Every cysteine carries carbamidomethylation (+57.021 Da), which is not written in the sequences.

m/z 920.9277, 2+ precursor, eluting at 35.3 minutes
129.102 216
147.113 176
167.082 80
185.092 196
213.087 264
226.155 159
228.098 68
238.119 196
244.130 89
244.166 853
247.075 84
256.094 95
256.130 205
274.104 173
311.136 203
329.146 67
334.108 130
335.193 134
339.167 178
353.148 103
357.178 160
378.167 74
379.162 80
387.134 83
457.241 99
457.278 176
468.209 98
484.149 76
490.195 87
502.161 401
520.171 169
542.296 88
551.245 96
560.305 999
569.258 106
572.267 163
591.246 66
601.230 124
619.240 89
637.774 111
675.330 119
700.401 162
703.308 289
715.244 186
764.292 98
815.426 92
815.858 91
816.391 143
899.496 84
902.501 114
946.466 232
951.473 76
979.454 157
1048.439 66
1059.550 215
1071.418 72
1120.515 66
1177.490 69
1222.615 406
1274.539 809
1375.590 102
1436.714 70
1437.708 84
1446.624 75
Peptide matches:
1) EGSMDVYLMDKN[+0.9840]GGVPK	0.95
Mass error: +1.4 ppm; Explained intensity: 41%; Bonds covered: 11 of 16; Precursor neutral mass: 1839.841 Da; Order not shown by the fragments: E1-S3, K11-N12, G13-V15
Assignments:
129.102 216 y1-H2O
147.113 176 y1
167.082 80 none
185.092 196 none
213.087 264 none
226.155 159 y2-H2O
228.098 68 none
238.119 196 none
244.130 89 none
244.166 853 y2
247.075 84 none
256.094 95 b3-H2O
256.130 205 none
274.104 173 b3
311.136 203 none
329.146 67 int. N[+0.9840]GGV
334.108 130 int. SMD
335.193 134 none
339.167 178 none
353.148 103 none
357.178 160 none
378.167 74 int. DVY
379.162 80 none
387.134 83 b4-H2O
457.241 99 none
457.278 176 y5
468.209 98 none
484.149 76 none
490.195 87 int. MDKN[+0.9840]
502.161 401 b5-H2O
520.171 169 b5
542.296 88 none
551.245 96 none
560.305 999 none
569.258 106 none
572.267 163 none
591.246 66 a6
601.230 124 b6-H2O
619.240 89 b6
637.774 111 none
675.330 119 none
700.401 162 y7
703.308 289 none
715.244 186 none
764.292 98 b7-H2O
815.426 92 y8
815.858 91 none
816.391 143 none
899.496 84 none
902.501 114 none
946.466 232 y9
951.473 76 none
979.454 157 none
1048.439 66 none
1059.550 215 y10
1071.418 72 none
1120.515 66 none
1177.490 69 none
1222.615 406 y11
1274.539 809 none
1375.590 102 none
1436.714 70 y13
1437.708 84 y13 isotope
1446.624 75 none

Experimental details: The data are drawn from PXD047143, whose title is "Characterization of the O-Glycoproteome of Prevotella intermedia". Sample organism: Prevotella intermedia ATCC 25611 = DSM 20706. Experimental condition: strain: ATCC 25611. Proteolysis was carried out with trypsin. Data acquired on Orbitrap Fusion Lumos.